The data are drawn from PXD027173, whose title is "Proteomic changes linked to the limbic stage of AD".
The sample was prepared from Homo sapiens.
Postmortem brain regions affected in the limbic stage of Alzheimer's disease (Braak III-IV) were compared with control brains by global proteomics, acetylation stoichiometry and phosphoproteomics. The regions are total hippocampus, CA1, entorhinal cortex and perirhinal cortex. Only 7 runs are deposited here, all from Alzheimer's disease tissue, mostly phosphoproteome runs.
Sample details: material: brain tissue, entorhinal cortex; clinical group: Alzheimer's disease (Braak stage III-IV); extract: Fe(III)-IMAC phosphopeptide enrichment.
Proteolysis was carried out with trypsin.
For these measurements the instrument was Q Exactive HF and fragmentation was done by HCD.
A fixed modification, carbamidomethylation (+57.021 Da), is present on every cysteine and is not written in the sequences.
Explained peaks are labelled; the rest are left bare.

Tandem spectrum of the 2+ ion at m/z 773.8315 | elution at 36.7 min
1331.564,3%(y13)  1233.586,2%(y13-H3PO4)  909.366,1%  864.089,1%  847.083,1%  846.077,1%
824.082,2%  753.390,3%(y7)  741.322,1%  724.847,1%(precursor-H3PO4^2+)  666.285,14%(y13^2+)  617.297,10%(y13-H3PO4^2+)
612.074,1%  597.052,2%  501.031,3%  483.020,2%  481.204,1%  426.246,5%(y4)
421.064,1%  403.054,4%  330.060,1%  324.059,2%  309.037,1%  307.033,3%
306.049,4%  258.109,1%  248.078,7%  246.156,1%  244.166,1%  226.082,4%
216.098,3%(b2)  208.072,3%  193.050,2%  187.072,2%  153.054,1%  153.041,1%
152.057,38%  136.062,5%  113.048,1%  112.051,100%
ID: SQPGAEGS[Phospho]PETPPGR
ID confidence: toss-up
Observed mass: 1545.648 Da